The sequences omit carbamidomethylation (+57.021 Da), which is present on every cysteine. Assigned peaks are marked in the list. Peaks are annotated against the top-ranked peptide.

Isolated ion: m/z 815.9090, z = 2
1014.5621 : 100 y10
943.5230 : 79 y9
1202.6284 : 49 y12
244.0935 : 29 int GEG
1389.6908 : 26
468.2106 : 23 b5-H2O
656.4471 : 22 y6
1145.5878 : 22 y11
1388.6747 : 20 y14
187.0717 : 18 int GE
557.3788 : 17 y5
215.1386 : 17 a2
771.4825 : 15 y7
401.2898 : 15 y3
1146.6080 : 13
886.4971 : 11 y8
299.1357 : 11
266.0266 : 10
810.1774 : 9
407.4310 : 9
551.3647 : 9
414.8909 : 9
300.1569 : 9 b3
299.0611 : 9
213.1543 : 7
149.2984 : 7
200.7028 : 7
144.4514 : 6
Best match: ELGEGMAGDN(deam)VGVLLR, 0.99
Modifications: deamidation on N10 | Cleavages seen: 11 of 15 | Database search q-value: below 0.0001 | Protein match: Elongation factor Tu (tuf, A0A0D8FWX0) | Position in protein: 266-281 | Order not shown by the fragments: E1-L2, G12-V13, L14-R16

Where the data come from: The material is from Ferrimicrobium acidiphilum DSM 19497. The sample: strain: DSM 19497; material: cells. Digestion protease: trypsin. Peptides were fragmented with HCD and the spectra were recorded on Orbitrap Fusion.